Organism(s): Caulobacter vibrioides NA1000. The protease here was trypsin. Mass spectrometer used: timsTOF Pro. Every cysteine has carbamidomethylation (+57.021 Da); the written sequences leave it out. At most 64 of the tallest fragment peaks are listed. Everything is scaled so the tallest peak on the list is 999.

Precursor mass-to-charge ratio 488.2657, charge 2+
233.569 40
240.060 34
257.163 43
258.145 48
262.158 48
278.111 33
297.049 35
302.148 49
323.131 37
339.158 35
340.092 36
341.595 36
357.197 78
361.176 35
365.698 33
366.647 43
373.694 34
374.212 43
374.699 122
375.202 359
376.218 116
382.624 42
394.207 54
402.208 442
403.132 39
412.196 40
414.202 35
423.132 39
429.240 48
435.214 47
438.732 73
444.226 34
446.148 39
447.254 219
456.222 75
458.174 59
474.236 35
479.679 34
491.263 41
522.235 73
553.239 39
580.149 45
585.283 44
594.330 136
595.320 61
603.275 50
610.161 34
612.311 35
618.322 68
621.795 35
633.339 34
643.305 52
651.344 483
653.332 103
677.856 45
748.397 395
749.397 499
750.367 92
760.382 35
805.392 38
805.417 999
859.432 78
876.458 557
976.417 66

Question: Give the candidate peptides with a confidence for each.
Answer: VAGPGFATQK [almost certain]

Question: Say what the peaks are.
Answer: y2-17 at 258.145; PGF internal at 302.148; y7-18^2 at 365.698; y7^2 at 374.699; y3 at 376.218; y8-18^2 at 394.207; y4-18 at 429.240; y9^2 at 438.732; y4 at 447.254; PGFAT internal at 474.236; y6-18 at 633.339; y6 at 651.344; y7 at 748.397; y8 at 805.417; y9-17 at 859.432; y9 at 876.458

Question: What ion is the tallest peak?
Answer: At m/z 805.417 the ion is y8, which denotes the last 8 residues (GPGFATQK), charge 1+.

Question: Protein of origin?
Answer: Alpha2 macroglobulin domain-containing extracellular protein (CCNA_03686, A0A0H3CDR9), residues 1142 to 1151.